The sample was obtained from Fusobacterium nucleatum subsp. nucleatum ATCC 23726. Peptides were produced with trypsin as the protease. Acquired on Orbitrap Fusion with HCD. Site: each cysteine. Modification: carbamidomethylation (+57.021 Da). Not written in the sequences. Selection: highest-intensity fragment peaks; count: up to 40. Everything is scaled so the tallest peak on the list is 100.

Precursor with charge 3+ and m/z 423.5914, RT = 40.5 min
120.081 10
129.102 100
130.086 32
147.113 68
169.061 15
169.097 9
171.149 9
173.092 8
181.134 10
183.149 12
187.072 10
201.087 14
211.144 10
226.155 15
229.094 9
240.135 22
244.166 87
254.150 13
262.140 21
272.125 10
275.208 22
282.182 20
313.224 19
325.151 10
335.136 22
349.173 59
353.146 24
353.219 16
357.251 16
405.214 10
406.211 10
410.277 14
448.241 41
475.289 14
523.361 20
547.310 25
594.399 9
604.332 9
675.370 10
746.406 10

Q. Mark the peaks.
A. y1 +K (147.11), y2 +K (275.21), y4 +AE (475.29), y5 +E (604.33), y6 +A (675.37), y7 +A (746.41), b3 +KLA (313.22), b4 +P (410.28), b5 +L (523.36), b6 +A (594.40), y1-H2O (129.10), y1-NH3 (130.09), int AAE (272.13), int LAP (282.18), int APLA (353.22)

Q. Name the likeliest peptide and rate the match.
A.
  KLAPLAAEAEKK [99%]

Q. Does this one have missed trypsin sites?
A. The missed-cleavage count is 2, with no cut after K1 and K11.

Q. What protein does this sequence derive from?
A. Aminotransferase (aspC, D5RCE4), residues 17 to 28.